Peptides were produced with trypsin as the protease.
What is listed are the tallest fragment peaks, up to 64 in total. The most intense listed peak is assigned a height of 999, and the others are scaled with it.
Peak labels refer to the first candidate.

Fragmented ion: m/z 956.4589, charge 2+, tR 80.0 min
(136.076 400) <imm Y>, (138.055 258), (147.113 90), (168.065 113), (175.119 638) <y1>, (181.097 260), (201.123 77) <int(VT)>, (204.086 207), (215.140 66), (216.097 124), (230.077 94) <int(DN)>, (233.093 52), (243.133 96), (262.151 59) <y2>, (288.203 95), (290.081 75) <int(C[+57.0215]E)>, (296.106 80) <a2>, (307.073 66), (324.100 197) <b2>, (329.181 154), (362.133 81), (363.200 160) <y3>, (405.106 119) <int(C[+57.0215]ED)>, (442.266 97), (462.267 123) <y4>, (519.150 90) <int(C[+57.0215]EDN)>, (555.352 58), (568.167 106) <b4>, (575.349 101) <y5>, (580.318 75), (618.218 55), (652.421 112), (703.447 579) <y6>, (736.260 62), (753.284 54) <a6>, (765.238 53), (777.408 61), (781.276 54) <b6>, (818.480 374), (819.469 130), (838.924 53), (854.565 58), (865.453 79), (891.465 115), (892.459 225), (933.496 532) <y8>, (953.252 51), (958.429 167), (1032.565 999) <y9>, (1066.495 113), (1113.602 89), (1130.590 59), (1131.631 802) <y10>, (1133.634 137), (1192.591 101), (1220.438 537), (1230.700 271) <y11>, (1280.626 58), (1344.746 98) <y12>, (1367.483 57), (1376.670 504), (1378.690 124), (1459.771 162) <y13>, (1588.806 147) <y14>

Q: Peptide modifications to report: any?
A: Yes, list carbamidomethylation on C2.

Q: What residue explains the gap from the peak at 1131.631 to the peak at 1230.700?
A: The match is valine (V): gap 99.069, residue mass 99.068.

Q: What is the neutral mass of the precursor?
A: That works out to 1910.903 Da: (m/z − 1.00728) × 2.

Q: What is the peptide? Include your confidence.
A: YC[+57.0215]EDNVVVDDKLVTSR, probability 99%

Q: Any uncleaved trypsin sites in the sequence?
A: 1, namely after K11.

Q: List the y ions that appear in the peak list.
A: y1, y2, y3, y4, y5, y6, y8, y9, y10, y11, y12, y13 and y14.